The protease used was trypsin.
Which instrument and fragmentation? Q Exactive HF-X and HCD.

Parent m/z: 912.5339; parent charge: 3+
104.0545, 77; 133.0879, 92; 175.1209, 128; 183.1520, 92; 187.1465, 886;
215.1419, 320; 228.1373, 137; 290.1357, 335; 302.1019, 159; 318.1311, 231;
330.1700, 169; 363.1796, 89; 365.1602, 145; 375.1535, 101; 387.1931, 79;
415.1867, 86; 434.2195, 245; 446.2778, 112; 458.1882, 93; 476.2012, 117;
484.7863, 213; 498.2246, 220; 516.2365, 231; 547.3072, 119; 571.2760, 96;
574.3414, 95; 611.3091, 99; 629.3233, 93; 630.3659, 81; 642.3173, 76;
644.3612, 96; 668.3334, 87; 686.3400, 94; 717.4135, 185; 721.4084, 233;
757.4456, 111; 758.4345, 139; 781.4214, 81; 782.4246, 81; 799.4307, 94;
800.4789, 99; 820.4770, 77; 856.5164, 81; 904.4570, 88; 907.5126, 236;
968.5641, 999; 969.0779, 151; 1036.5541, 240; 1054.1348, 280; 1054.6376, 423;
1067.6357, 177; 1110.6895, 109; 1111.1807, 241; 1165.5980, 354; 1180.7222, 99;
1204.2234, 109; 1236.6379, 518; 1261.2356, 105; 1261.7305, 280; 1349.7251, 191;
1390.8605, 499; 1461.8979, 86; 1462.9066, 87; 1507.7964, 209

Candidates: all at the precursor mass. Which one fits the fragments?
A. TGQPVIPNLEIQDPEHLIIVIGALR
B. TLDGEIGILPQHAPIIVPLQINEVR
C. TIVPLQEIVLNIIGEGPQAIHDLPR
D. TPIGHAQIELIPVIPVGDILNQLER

Choose B, TLDGEIGILPQHAPIIVPLQINEVR.

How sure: almost certain
Annotated peaks:
175.1209: y1
187.1465: a2
215.1419: b2
228.1373: internal IN
302.1019: internal DGE
330.1700: b3
363.1796: internal PQH
387.1931: b4
415.1867: internal LDGE
434.2195: internal PQHA
484.7863: y8 2+
498.2246: b5-H2O
516.2365: b5
611.3091: b6-H2O
629.3233: b6
630.3659: y5
644.3612: internal PQHAPI
668.3334: b7-H2O
686.3400: b7
781.4214: b8-H2O
782.4246: b8-H2O M+1
799.4307: b8
968.5641: y8
969.0779: y17 2+
1054.1348: y19 2+
1054.6376: y19 2+ M+1
1067.6357: y9
1110.6895: y20 2+
1180.7222: y10
1261.2356: y23 2+
1261.7305: y23 2+ M+1
1390.8605: y12
1461.8979: y13
1462.9066: y13 M+1
Apparently also in the isolation window: MWGTLAEESVFQSIAR/2 at m/z 912.96, with b2 318.1311, b3 375.1535, y4 446.2778, b4 476.2012, y5 574.3414, y6 721.4084, y7 820.4770, y8 907.5126, y9 1036.5541, y10 1165.5980, y11 1236.6379, y12 1349.7251, y14 1507.7964